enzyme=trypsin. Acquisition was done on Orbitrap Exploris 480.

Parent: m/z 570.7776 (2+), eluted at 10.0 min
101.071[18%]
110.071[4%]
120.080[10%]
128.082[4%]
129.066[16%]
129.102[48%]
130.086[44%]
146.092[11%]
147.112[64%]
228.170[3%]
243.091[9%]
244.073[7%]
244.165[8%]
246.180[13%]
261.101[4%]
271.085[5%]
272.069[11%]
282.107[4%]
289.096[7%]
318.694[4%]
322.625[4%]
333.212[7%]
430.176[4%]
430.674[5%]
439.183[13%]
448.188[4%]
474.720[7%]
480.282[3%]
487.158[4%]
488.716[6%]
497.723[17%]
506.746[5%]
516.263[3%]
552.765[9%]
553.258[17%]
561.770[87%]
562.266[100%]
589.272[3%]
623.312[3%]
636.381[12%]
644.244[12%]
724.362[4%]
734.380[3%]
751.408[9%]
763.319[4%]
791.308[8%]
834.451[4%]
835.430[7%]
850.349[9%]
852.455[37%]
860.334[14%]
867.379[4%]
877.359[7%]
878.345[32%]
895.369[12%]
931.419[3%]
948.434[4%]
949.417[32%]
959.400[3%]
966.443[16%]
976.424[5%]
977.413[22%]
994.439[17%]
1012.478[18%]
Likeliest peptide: QC(cam)TDRFSVK 99%
Modified residues: carbamidomethylation on C2
Calculated mass: 1139.5393 Da
Precursor mass error: +1.1 ppm
Intensity explained: 79%
Bond coverage: 8 of 8
Neutral mass: 1139.541 Da
Order not shown by the fragments: none
Labelled peaks: 101.071 is a1+ | 120.080 is imm(F) | 129.102 is y1-H2O+ | 130.086 is y1-NH3+ | 147.112 is y1+ | 228.170 is y2-H2O+ | 246.180 is y2+ | 261.101 is a2+ | 271.085 is b2-H2O+ | 272.069 is b2-NH3+ | 289.096 is b2+ | 318.694 is y5++ | 322.625 is b5-NH3++ | 333.212 is y3+ | 439.183 is b7-H2O++ | 448.188 is b7++ | 480.282 is y4+ | 487.158 is b4-H2O+ | 488.716 is b8-H2O++ | 497.723 is b8++ | 506.746 is y8++ | 561.770 is prec-H2O++ | 562.266 is prec-NH3++ | 636.381 is y5+ | 644.244 is b5-NH3+ | 734.380 is y6-NH3+ | 751.408 is y6+ | 791.308 is b6-NH3+ | 834.451 is y7-H2O+ | 835.430 is y7-NH3+ | 852.455 is y7+ | 867.379 is a7+ | 877.359 is b7-H2O+ | 878.345 is b7-NH3+ | 895.369 is b7+ | 966.443 is a8+ | 976.424 is b8-H2O+ | 977.413 is b8-NH3+ | 994.439 is b8+ | 1012.478 is y8+